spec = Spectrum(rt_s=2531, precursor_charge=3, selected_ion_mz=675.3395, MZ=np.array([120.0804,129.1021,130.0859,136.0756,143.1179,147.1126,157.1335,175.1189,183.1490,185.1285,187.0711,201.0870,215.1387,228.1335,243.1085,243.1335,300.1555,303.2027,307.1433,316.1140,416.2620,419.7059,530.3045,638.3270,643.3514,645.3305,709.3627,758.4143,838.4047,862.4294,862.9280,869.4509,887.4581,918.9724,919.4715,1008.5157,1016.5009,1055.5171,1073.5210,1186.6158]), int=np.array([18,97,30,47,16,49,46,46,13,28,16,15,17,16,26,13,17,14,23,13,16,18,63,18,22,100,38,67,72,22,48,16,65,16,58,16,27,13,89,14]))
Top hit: KHADSVAELGEQ(deam)IDNLQR [0.99]
PTMs: deamidation on Q12 | Elemental formula: C84H138N26O32 | Error: -0.2 ppm | Share of listed intensity explained: 58% | Bond coverage: 11 of 17 | Observed mass: 2022.997 Da | Order taken from the database: K1-V6, L16-Q17
Labelled peaks:
* 175.1189 = y1
* 187.0711 = int. AD
* 201.0870 = int. AE
* 215.1387 = int. EL-CO
* 228.1335 = int. NL
* 243.1335 = int. EL
* 300.1555 = int. VAE
* 316.1140 = int. GEQ(deam)
* 416.2620 = y3
* 419.7059 = b8^2
* 530.3045 = y4
* 638.3270 = b6
* 645.3305 = y5
* 709.3627 = b7
* 758.4143 = y6
* 838.4047 = b8
* 869.4509 = y7-H2O
* 887.4581 = y7
* 1008.5157 = b10
* 1016.5009 = y8
* 1055.5171 = y9-H2O
* 1073.5210 = y9
* 1186.6158 = y10

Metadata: Taxonomy: Homo sapiens. Sample conditions: clinical group: histologically normal; time: fetal; material: heart; extract: basic reversed-phase peptide fractionation; method: basic reversed-phase fractionation, LTQ Orbitrap Elite; fraction: 10. Protein digestion was performed with trypsin. For these spectra the fragmentation method was HCD.